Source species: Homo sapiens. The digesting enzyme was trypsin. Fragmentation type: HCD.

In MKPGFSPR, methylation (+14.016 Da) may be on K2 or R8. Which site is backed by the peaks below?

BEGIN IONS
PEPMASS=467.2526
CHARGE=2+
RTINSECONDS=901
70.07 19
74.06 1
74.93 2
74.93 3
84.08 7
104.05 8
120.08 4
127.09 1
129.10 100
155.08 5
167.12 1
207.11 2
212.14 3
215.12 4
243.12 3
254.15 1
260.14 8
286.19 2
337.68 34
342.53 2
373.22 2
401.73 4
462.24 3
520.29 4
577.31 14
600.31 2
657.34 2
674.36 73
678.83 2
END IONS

ion(s): y6++ at 337.68, y5 at 577.31 and y6 at 674.36 | fits: R8 | does not fit: K2. The site is R8, and the peptide is written MKPGFSPR(me).

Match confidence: 99%
Explained peaks:
ion	m/z
Imm-P	70.07
Imm-K-NH3	84.08
Imm-M	104.05
Imm-F	120.08
internal-PG-CO	127.09
internal-PG	155.08
b2-NH3	243.12
b2	260.14
y2	286.19
y6++	337.68
y3	373.22
y7++	401.73
y4	520.29
y5	577.31
y6-NH3	657.34
y6	674.36